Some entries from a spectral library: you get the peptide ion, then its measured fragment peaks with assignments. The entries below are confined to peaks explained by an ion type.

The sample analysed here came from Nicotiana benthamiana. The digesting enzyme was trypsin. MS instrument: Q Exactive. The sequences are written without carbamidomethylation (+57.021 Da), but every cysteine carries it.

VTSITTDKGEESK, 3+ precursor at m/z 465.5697
[129.10,204] y1-H2O+;
[130.09,73] y1-NH3+;
[147.11,127] y1+;
[161.09,61] internal TS-CO;
[173.13,999] a2+;
[183.11,67] b2-H2O+;
[189.09,114] internal TS;
[201.12,360] b2+;
[216.13,46] y2-H2O+;
[234.14,277] y2+;
[284.16,112] internal TSI-H2O;
[302.17,62] internal TSI;
[345.18,47] y3-H2O+;
[363.19,44] y3+;
[447.21,66] y8++;
[488.73,42] y9-H2O++;
[497.74,305] y9++;
[531.24,41] y5-H2O+;
[549.25,159] y5+;
[554.28,129] y10++;
[588.79,73] y11-H2O++;
[597.79,228] y11++;
[639.31,43] y12-H2O++;
[648.32,179] y12++;
[677.34,127] y6+;
[792.37,118] y7+;
[893.42,209] y8+;
[994.47,398] y9+
Certainty: 0.99